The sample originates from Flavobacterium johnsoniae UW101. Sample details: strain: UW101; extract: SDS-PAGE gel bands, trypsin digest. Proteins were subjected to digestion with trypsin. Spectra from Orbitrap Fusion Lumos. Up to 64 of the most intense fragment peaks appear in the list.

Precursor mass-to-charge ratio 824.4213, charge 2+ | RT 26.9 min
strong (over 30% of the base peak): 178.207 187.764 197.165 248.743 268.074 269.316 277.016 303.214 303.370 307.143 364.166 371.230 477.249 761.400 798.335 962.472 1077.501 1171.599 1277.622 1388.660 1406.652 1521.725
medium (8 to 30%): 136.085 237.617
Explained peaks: y2 = 307.143; y3 = 364.166; b3 = 371.230; y4 = 477.249; y7 = 761.400; y9 = 962.472; y10 = 1077.501; b11 = 1171.599; y12 = 1277.622; y13-18 = 1388.660; y13 = 1406.652
Sequence: KIESLDSNGNLIGC[+57.0215]K
Match confidence: high, 99%
PTMs: carbamidomethylation on C14 | Molecular formula: C68H118N20O25S | Error: -1.0 ppm | Share of listed intensity explained: 62% | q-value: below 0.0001 | Neutral mass: 1646.828 Da | Order taken from the database: K1-I2, S4-L5, S7-N8, G9-L11, C14-K15